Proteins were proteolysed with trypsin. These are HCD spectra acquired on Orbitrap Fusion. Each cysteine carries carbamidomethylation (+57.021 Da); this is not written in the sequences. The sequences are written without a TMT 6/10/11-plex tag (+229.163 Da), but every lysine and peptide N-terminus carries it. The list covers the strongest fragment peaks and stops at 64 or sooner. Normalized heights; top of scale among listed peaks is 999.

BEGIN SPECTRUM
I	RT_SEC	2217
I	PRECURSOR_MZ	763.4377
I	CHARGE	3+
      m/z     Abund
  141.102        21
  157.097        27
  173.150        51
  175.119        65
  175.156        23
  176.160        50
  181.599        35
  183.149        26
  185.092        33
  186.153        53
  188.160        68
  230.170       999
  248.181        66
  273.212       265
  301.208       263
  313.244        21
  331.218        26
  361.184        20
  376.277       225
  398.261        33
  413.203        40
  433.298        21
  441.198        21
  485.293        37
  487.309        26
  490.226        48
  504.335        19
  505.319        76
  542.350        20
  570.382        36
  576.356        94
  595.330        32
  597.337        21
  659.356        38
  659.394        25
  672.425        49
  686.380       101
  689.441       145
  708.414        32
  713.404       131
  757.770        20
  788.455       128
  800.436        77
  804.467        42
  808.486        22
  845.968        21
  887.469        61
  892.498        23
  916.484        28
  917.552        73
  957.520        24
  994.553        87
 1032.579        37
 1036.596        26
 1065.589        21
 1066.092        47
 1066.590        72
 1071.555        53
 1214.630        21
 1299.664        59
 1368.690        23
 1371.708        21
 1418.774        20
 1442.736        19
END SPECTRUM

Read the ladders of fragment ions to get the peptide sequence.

Precursor neutral mass is 2287.291 Da (m/z 763.4377, charge state 3+).

y ions, from the C-terminus, starting at water plus a proton (19.018):
y1 376.277: +357.259 = K(+229.16)
y2 505.319: +129.042 = E
y3 576.356: +71.037 = A
y4 689.441: +113.085 = L/I
y5 804.467: +115.026 = D
y6 917.552: +113.085 = L/I
y7 1032.579: +115.027 = D
Difference between MH+ and the last y ion: 1255.72 = a gap, left open

Start at 1.007 (a proton) and follow the b series from the N-terminus:
b1 301.208: +300.201 = A with the terminal +229.16
b2 398.261: +97.053 = P
b3 485.293: +87.032 = S
b5 713.404: +228.111 = a gap that could be D + L/I, or E + V, or M + P

From b 713.404, y 1032.579 and the neutral mass: 543.32 = a gap that could be K(+229.16) + W

These singly charged ions give only part of the sequence: APS[gap 228.111][gap 543.32]DLDLAEK. Read L as L or I.

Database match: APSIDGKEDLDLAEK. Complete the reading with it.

ID accounts for the 228.111 gap (calc. 228.111).
GK[TMT6plex]E accounts for the 543.32 gap (calc. 543.322).
Calculated mass 2287.288 Da; observed 2287.291 Da.

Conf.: 0.99
Ions assigned: 157.097 internal PS-CO, 185.092 internal PS, 230.170 whole tag, 273.212 a1+, 301.208 b1+, 376.277 y1+, 398.261 b2+, 413.203 internal PSID, 485.293 b3+, 487.309 y2-H2O+, 505.319 y2+, 576.356 y3+, 659.356 internal DGKE, 686.380 b9++, 689.441 y4+, 713.404 b5+, 788.455 y10++, 800.436 b11++, 804.467 y5+, 845.968 y11++, 892.498 b13++, 917.552 y6+, 994.553 y14++, 1032.579 y7+